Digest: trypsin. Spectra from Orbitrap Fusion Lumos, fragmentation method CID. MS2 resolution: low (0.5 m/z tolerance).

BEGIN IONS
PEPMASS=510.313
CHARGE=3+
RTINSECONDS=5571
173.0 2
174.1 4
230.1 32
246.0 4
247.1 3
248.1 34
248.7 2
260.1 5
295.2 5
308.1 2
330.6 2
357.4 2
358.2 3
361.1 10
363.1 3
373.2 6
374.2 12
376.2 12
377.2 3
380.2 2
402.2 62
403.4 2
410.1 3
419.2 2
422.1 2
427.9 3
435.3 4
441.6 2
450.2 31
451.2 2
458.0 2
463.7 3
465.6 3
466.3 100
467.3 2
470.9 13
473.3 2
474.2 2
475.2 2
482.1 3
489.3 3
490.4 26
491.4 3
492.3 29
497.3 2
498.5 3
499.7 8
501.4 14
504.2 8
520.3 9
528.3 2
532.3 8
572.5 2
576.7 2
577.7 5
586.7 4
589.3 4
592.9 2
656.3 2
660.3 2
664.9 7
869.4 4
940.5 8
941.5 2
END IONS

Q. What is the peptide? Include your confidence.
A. SLGVTQLAVAVNK[TMT6plex]
Assignment confidence: confident

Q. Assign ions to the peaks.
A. a2 (173.0), a3 (230.1), y1-H2O (358.2), y1 (376.2), y1+i (377.2), b9²⁺ (435.3), b10²⁺ (470.9), y2 (490.4), y2+i (491.4), prec-H2O³⁺ (504.2), b11²⁺ (520.3), y9²⁺ (586.7), y3 (589.3), y11²⁺ (664.9), b9 (869.4), b10 (940.5), b10+i (941.5)

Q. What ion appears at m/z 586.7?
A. m/z 586.7, ion y9²⁺, the last 9 residues (TQLAVAVNK), charge 2+.

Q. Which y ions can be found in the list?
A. y1, y2, y3, y9 and y11.

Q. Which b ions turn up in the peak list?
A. b9, b10 and b11.

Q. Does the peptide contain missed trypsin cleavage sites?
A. Zero.